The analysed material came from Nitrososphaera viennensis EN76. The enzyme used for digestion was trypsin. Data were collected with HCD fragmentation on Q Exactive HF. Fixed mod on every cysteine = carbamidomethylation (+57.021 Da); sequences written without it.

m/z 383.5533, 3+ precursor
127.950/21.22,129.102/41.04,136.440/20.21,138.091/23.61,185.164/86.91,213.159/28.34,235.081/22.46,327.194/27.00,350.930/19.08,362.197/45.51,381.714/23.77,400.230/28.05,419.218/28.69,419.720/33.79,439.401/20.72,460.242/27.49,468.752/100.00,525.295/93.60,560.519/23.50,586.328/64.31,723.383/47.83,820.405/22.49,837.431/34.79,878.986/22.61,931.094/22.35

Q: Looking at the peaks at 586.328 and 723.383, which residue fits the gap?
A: A difference of 137.055 is observed; it matches histidine (H), residue mass 137.059.

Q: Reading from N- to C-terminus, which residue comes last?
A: The residue is lysine (K).

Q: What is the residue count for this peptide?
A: 10 residues.

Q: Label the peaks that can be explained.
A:
586.328	y_5+
723.383	y_6+
362.197	y_6++
837.431	y_7+
419.218	y_7++
468.752	y_8++
525.295	y_9++
213.159	b_2+
129.102	y_1-H2O+
820.405	y_7-NH3+
460.242	y_8-NH3++
185.164	a_2+

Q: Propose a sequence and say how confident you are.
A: VLVNHGERPK - firm

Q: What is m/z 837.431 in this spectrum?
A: It is y_7+ at m/z 837.431: the last 7 residues (NHGERPK), charge 1+.

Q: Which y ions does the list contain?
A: y5, y6, y7, y8 and y9.